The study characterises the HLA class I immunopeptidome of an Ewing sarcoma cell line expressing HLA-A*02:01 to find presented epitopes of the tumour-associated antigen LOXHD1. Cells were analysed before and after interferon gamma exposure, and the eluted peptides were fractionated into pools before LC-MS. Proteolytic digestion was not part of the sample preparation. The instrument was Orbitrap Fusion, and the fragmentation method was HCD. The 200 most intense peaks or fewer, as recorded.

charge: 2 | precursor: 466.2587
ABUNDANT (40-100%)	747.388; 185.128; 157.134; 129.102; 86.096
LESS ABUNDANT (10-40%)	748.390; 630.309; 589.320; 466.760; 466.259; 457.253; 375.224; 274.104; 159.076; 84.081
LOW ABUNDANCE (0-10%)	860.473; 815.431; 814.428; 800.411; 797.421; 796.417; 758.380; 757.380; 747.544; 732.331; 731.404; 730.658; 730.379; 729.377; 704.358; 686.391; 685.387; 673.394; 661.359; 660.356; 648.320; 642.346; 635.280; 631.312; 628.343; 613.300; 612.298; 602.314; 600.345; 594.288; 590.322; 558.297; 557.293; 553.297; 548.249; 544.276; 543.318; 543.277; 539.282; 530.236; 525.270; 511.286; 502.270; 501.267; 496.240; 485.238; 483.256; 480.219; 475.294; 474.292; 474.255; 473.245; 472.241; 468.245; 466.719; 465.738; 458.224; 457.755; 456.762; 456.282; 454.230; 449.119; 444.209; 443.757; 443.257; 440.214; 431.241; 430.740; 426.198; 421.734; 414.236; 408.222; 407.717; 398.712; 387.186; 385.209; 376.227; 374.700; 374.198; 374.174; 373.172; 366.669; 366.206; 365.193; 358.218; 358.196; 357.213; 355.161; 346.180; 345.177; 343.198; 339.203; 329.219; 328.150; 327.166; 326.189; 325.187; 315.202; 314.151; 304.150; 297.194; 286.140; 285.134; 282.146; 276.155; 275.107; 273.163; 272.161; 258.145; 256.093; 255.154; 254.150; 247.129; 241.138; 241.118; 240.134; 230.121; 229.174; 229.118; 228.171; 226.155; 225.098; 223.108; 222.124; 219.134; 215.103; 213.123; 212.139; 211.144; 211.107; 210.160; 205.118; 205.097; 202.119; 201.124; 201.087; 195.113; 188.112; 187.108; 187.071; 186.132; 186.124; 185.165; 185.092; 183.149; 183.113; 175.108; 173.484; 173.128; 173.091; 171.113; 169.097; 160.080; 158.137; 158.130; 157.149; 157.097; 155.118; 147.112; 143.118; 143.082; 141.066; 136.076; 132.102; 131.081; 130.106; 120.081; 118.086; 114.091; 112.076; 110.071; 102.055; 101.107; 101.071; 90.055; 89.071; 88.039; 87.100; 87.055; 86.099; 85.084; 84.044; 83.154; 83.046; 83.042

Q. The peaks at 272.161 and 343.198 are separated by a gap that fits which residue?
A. Subtraction gives 71.037, which matches the residue mass of alanine (A) (71.037).

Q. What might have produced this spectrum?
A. AISADVKEV (prob. 99%)

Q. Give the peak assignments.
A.
157.134,a2
747.388,y7
86.096,imm(L/I)
185.128,b2
466.259,prec++
748.390,y7 isotope
274.104,internal-SAD
466.760,prec++ isotope
375.224,y3
84.081,imm(K-NH3)
457.253,prec-H2O++
159.076,internal-SA
589.320,y5
131.081,internal-SA-CO
660.356,y6
373.172,internal-SADV
474.292,y4
814.428,b8
457.755,prec-H2O++ isotope
228.171,internal-VK
118.086,y1
272.161,b3
158.137,a2 isotope
374.198,y7++
240.134,internal-KE-H2O
187.108,internal-DV-CO
173.128,internal-IS-CO
229.118,y2-H2O
357.213,y3-H2O
325.187,b4-H2O
729.377,y7-H2O
186.132,b2 isotope
472.241,internal-DVKE
201.124,internal-IS
87.100,imm(L/I) isotope
183.113,internal-IS-H2O
815.431,b8 isotope
254.150,b3-H2O
343.198,b4
661.359,y6 isotope
590.322,y5 isotope
376.227,y3 isotope
286.140,internal-ADV
275.107,internal-SAD isotope
247.129,y2
374.700,y7++ isotope
258.145,internal-KE
475.294,y4 isotope
430.740,y8++
458.224,b5
557.293,b6
187.071,internal-AD
730.379,y7-H2O isotope
256.093,internal-SAD-H2O
685.387,b7
84.044,imm(E-H2O)
407.717,b8++
215.103,internal-DV
440.214,b5-H2O
101.107,imm(K)
796.417,b8-H2O
102.055,imm(E)
374.174,internal-SADV isotope
431.241,y8++ isotope
414.236,internal-ADVK
860.473,y8
539.282,b6-H2O
141.066,internal-SA-H2O
398.712,b8-H2O++
230.121,y2-H2O isotope
85.084,imm(K-NH3) isotope
456.282,y4-H2O
421.734,y8-H2O++
558.297,b6 isotope
273.163,b3 isotope
160.080,internal-SA isotope
408.222,b8++ isotope
241.138,internal-KE-H2O isotope
358.218,y3-H2O isotope
326.189,b4-H2O isotope
642.346,y6-H2O
229.174,internal-VK isotope
255.154,b3-H2O isotope
797.421,b8-H2O isotope
315.202,a4
365.193,y7-H2O++
358.196,y3-NH3
88.039,imm(D)
473.245,internal-DVKE isotope
387.186,internal-ISAD
686.391,b7 isotope
188.112,internal-DV-CO isotope

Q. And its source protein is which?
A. Calmodulin-lysine N-methyltransferase (CAMKMT, Q7Z624), residues 166 to 174.

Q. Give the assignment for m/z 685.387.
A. Identity of m/z 685.387: b7 - the first 7 residues (AISADVK), charge 1+.

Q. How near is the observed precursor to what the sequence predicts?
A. Calculation gives m/z 466.2584, hence an error of +0.7 ppm.

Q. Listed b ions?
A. b2, b3, b4, b5, b6, b7 and b8.